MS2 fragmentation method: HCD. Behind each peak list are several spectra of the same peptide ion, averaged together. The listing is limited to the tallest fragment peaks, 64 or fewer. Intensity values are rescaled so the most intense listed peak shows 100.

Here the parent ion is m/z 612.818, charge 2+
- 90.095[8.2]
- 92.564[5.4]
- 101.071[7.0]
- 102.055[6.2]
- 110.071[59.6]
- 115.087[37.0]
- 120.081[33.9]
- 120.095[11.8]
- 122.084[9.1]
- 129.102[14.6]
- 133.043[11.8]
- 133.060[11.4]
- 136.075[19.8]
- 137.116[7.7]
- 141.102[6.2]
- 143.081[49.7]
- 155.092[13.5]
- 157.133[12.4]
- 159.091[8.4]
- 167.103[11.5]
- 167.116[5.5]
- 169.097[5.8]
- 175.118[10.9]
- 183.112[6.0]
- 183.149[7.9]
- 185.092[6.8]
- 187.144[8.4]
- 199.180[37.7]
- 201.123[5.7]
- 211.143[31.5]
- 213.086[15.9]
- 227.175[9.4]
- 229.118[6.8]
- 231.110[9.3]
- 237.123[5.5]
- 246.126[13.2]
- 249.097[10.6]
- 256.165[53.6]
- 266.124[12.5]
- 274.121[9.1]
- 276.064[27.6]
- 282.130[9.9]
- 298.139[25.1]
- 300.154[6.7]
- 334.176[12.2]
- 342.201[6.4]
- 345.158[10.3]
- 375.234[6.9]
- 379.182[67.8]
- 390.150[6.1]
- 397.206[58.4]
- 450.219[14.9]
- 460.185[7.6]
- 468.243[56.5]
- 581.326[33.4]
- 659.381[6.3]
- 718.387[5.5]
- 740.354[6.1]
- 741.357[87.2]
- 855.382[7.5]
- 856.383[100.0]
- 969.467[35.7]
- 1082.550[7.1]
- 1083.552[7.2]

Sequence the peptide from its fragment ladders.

The precursor at m/z 612.818 with charge 2+ has a neutral mass of 1223.621 Da.

Reading from the C-terminal end, the y series starts at water plus a proton (19.018):
y(n) 300.154: +281.136 = unidentified residues
y(n) 397.206: +97.052 = P
y(n) 468.243: +71.037 = A
y(n) 581.326: +113.083 = L/I
y(n) 741.357: +160.031 = a gap that fits C + G (order open)
y(n) 856.383: +115.026 = D
y(n) 969.467: +113.084 = L/I
y(n) 1082.550: +113.083 = L/I
Whole peptide (MH+) minus the last y ion: 142.08 = a mass that would fit A + A

b ladder (N-terminus first), start = proton (1.007):
b2 143.081: +142.074 = a mass that would fit A + A
b3 256.165: +113.084 = L/I

Result: [142.074]LLD[160.031]LAP[281.136], incomplete where a mass is shown. Mass does not tell L from I, so L stands for either.

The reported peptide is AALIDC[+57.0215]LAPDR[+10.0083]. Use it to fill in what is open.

The gap of 142.074 is AA, calculated 142.074.
The gap of 160.031 is C[+57.0215], calculated 160.031.
The gap of 281.136 is DR[+10.0083], calculated 281.136.
Peptide mass: 1223.621 Da (calculated).

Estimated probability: 99%
Assignments: y2 = 300.154 | y3 = 397.206 | y4 = 468.243 | y5 = 581.326 | y6 = 741.357 | y7 = 856.383 | y8 = 969.467 | y9 = 1082.550 | b2 = 143.081 | b3 = 256.165 | y1-H2O = 167.116 | a2 = 115.087 | internal AP-CO = 141.102 | internal AP = 169.097 | internal PD-CO = 185.092 | internal LI-CO = 199.180 | internal ID-CO = 201.123 | internal PD = 213.086 | internal LI = 227.175 | internal ID = 229.118 | internal C[+57.0215]L-CO = 246.126 | internal C[+57.0215]L = 274.121 | internal DC[+57.0215] = 276.064 | internal LID = 342.201 | internal C[+57.0215]LA = 345.158 | internal DC[+57.0215]LA = 460.185 | immonium C(cam) = 133.043 | y9 isotope = 1083.552